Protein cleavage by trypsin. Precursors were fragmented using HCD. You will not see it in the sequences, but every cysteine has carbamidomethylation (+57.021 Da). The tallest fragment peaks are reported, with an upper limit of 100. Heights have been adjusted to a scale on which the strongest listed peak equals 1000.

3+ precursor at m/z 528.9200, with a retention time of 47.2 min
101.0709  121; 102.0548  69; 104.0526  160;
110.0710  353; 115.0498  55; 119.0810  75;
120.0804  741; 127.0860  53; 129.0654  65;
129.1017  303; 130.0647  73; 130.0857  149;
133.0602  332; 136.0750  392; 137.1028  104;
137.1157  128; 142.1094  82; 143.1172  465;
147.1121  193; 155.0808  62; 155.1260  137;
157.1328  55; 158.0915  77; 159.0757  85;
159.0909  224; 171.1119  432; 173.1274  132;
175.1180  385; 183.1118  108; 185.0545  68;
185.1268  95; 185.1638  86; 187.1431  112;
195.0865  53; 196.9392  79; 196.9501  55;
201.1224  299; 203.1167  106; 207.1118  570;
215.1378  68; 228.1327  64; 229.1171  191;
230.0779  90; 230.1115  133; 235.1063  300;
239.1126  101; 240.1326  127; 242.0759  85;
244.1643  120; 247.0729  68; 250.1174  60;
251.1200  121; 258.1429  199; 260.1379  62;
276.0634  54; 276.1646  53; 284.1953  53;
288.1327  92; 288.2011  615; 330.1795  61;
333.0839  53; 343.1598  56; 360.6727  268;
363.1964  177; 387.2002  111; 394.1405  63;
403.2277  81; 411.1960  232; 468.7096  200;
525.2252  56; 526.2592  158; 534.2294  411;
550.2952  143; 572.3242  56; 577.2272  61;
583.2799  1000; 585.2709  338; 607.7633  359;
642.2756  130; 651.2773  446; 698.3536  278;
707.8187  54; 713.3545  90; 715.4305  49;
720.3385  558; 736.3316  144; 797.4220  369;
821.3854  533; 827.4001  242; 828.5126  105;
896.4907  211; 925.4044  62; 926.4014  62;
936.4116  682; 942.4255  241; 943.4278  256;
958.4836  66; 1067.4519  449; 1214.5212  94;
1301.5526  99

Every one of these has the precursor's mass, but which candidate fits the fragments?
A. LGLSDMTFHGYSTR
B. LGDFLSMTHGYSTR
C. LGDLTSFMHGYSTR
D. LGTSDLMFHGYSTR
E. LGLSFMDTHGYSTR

Option E, LGLSFMDTHGYSTR. The counts of b and y ions that match are 15 for A, 12 for B, 10 for C, 10 for D and 21 for E.

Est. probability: 99%
Identified fragments:
- y1+ +R, 175.1180
- y2+ +T, 276.1646
- y3+ +S, 363.1964
- y4+ +Y, 526.2592
- y5+ +G, 583.2799
- y6+ +H, 720.3385
- y6++, 360.6727
- y7+ +T, 821.3854
- y7++, 411.1960
- y8+ +D, 936.4116
- y8++, 468.7096
- y9+ +M, 1067.4519
- y9++, 534.2294
- y10+ +F, 1214.5212
- y10++, 607.7633
- y11+ +S, 1301.5526
- y11++, 651.2773
- y12++ +L, 707.8187
- y13++ +G, 736.3316
- b2+ +LG, 171.1119
- b3+ +L, 284.1953
- y1-NH3+, 158.0915
- y9-H2O++, 525.2252
- y11-H2O++, 642.2756
- a2+, 143.1172
- int(LS-CO), 173.1274
- int(LS-H2O), 183.1118
- int(HG), 195.0865
- int(LS), 201.1224
- int(SF-CO), 207.1118
- int(SF), 235.1063
- int(TH), 239.1126
- int(GLS-H2O), 240.1326
- int(MD), 247.0729
- int(GLS), 258.1429
- int(FMD), 394.1405
- Imm-M, 104.0526
- Imm-H, 110.0710
- Imm-F, 120.0804
- Imm-Y, 136.0750